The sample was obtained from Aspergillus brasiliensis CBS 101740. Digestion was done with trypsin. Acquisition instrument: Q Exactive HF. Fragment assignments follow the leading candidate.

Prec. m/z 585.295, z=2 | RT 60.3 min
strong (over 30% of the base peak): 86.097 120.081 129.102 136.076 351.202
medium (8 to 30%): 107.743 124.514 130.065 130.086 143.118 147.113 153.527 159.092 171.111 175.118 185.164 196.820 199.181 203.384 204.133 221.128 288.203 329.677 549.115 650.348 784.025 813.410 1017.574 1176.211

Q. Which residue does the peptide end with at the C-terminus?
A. That is lysine (K).

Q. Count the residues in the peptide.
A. Its length is 11 residues.

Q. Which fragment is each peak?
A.
147.113 y1
204.133 y2
351.202 y3
650.348 y6
813.410 y7
129.102 y1-H2O
130.086 y1-NH3
143.118 int(GL-CO)
171.111 int(GL)
86.097 imm(L/I)
120.081 imm(F)
136.076 imm(Y)

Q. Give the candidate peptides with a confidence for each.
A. EGGLYAEVFGK
Probability correct: 0.99

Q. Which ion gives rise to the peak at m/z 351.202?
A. m/z 351.202 is labelled y3, which refers to the last 3 residues (FGK), charge 1+.

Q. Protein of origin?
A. SCD domain-containing protein (ASPBRDRAFT_137034, A0A1L9U5D4), residues 163 to 173.